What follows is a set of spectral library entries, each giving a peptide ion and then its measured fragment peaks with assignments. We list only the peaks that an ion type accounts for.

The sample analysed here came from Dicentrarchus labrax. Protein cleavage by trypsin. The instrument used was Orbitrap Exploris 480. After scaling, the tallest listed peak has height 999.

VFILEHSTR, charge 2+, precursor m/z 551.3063
120.08 551 immonium F
175.12 82 y1
199.18 98 int(IL-CO)
219.15 776 a2
227.18 57 int(IL)
233.16 168 int(FI-CO)
247.14 789 b2
250.63 59 y4 2+
261.16 80 int(FI)
276.17 35 y2
315.15 41 y5 2+
360.23 145 b3
363.20 125 y3
371.70 182 y6 2+
428.24 225 y7 2+
500.26 390 y4
501.77 176 y8 2+
611.29 46 y5-H2O
612.27 34 y5-NH3
629.30 553 y5
725.36 45 y6-NH3
742.38 999 y6
838.44 44 y7-NH3
855.47 784 y7
1002.54 259 y8
Estimated confidence: 0.99

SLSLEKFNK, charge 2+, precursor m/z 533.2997
129.10 287 y1-H2O
130.09 95 y1-NH3
147.11 168 y1
173.13 999 a2
201.12 309 b2
408.22 75 y3
433.24 121 y7 2+
665.36 116 y5
778.45 80 y6
865.48 402 y7
Estimated confidence: 0.99